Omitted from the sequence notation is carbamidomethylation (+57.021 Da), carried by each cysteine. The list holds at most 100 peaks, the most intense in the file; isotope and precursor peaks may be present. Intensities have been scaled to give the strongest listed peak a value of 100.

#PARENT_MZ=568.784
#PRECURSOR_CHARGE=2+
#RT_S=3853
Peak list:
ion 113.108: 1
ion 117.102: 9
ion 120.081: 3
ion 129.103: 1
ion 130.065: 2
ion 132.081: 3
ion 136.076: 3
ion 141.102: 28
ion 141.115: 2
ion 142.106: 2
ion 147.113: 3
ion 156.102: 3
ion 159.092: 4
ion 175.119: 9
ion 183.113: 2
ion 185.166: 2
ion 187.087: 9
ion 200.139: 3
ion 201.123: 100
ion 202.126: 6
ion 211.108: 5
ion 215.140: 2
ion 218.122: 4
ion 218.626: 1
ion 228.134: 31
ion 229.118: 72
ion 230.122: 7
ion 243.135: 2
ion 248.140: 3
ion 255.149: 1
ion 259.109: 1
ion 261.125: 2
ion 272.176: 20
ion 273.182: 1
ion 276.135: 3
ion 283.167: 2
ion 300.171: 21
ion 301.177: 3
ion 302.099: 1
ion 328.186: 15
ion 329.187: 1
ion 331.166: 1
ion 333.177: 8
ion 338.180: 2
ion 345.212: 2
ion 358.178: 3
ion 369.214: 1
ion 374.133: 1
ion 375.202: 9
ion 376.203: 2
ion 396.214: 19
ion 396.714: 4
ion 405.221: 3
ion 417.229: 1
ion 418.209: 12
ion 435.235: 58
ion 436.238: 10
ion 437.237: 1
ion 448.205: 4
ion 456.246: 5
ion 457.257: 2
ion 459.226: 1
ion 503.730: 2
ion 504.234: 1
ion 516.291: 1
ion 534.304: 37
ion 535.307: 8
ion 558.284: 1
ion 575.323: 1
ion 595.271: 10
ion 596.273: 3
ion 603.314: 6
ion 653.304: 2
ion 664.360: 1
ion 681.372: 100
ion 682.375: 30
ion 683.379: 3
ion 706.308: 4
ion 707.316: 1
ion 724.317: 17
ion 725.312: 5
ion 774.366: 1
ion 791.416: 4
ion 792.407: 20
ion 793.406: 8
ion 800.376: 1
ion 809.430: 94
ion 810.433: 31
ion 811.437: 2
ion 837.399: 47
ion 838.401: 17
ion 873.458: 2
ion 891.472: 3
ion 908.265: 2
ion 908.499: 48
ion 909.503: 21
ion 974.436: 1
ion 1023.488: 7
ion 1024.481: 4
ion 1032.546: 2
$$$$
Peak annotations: 837.40 is y(7), 300.17 is b(2), 272.18 is a(2), 838.40 is y(7) M+1, 724.32 is y(6), 595.27 is y(5), 333.18 is y(3), 1023.49 is y(8), 159.09 is imm. W, 448.21 is y(4), 706.31 is y(6)-H2O, 120.08 is imm. F, 596.27 is y(5) M+1, 301.18 is b(2) M+1, 147.11 is y(1), 503.73 is y(8)-NH3²⁺, 129.10 is y(1)-H2O, 273.18 is a(2) M+1, 707.32 is y(6)-H2O M+1, 504.23 is y(8)-NH3²⁺ M+1
ID: LWIEFDGEK
How sure: 0.99
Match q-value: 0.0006
Observed mass: 1135.553 Da
Order not fixed by the main ion series: G7-E8
Another precursor seems to contribute: DIVQFVPYR [z=2] - 175.12 is y(1), 229.12 is b(2), 328.19 is b(3), 338.18 is y(2), 435.24 is y(3), 456.25 is b(4), 534.30 is y(4), 603.31 is b(5), 681.37 is y(5), 809.43 is y(6), 908.50 is y(7)

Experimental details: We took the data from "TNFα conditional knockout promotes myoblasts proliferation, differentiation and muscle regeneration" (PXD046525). This sample is of Mus musculus origin. Recorded for this sample: material: primary myoblasts; genotype: floxed control (Tnf flox); time: 2 days differentiation; extract: cytoplasmic protein fraction. The protease used was trypsin. Spectra were recorded on Orbitrap Exploris 480 using HCD fragmentation.